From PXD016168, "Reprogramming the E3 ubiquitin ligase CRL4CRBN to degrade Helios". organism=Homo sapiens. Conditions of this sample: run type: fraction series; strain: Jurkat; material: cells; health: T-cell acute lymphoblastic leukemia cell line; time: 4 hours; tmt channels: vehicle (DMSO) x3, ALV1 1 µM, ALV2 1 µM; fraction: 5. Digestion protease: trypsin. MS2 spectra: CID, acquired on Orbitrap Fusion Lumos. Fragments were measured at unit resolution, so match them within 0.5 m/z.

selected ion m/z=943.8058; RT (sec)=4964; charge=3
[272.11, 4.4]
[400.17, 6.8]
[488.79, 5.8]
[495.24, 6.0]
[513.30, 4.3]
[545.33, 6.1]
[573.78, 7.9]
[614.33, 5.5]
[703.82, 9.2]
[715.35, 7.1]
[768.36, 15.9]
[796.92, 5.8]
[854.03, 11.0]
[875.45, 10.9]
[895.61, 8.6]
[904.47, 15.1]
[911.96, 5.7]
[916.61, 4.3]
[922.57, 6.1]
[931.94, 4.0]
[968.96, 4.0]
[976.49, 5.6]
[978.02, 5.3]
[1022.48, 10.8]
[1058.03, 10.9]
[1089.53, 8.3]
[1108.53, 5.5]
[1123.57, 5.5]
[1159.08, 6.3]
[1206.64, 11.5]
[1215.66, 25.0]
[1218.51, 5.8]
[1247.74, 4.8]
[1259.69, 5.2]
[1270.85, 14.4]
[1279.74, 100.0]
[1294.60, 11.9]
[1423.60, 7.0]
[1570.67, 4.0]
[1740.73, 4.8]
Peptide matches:
1) [TMT6plex]-HQPANAQIGLM[Oxidation]EGNTFC[Carbamidomethyl]TTLQPR (confidence 0.99)
Calculated monoisotopic mass: 2828.3901 Da; Precursor mass error: +1.9 ppm; Intensity explained: 87%; Bonds covered: 15 of 22; From protein: Transformation/transcription domain-associated protein (TRRAP, Q9Y4A5); Location: 1299-1321; Organism: Homo sapiens
Ion assignments:
* 272.11 = y2
* 400.17 = y3
* 513.30 = y4
* 614.33 = y5
* 715.35 = y6
* 875.45 = y7
* 1022.48 = y8
* 1123.57 = y9
* 1294.60 = y11
* 1423.60 = y12
* 1570.67 = y13
* 1740.73 = y15
* 976.49 = b7
* 488.79 = b7++
* 1089.53 = b8
* 545.33 = b8++
* 573.78 = b9++
* 1259.69 = b10
* 768.36 = b12++
* 796.92 = b13++
* 854.03 = b14++
* 904.47 = b15++
* 978.02 = b16++
* 1058.03 = b17++
* 1108.53 = b18++
* 1215.66 = b20++
* 1279.74 = b21++
* 895.61 = b15-H2O++
* 968.96 = b16-H2O++
* 1206.64 = b20-H2O++
* 1270.85 = b21-H2O++